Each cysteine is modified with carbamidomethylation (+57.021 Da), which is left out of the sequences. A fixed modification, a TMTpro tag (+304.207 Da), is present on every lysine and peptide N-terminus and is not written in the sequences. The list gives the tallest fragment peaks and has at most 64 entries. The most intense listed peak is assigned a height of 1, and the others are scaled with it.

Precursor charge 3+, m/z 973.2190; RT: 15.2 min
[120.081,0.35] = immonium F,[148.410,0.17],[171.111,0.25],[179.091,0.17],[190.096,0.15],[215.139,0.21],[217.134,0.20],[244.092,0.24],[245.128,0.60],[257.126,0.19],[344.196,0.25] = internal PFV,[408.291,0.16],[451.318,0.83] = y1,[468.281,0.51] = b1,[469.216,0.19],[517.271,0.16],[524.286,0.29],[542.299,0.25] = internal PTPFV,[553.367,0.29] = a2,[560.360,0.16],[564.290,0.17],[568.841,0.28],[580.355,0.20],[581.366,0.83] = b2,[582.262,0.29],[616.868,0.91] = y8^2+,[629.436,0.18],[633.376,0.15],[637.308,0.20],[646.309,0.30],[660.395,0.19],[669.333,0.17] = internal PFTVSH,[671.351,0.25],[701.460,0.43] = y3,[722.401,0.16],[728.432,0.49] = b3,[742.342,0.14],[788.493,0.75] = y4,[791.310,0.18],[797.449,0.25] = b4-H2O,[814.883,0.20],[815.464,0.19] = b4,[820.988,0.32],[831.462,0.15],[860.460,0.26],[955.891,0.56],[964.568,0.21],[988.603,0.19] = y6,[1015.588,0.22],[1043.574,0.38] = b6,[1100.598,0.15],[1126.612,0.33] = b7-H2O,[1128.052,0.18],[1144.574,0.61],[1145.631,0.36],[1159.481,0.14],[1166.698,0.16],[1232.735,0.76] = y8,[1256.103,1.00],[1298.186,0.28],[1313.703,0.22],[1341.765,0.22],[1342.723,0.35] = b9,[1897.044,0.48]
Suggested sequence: YLFSDITPTPFVPFTVSHLK, confident
Mods: only the fixed ones
Elemental formula: C129[13C]14H215N25[15N]4O35
Precursor mass error: +2.2 ppm
Share of listed intensity explained: 42%
Backbone bonds with an ion: 11 of 19
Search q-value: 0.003
Protein match: Phosphopentomutase (PGM2, Q96G03)
Organism: Homo sapiens
Cleavage: one end was not made by the enzyme
Residues whose order the peaks leave open: D5-I6, T7-T9, P10-V12, P13-F14, T15-V16, H18-L19

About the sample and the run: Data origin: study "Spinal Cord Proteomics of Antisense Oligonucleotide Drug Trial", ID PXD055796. The material is from Homo sapiens. Recorded for this sample: run type: fraction series; material: spinal cord tissue; extract: high-pH reversed-phase peptide fraction; fraction: 49. Digest: trypsin. The instrument was Orbitrap Astral, and the fragmentation method was HCD.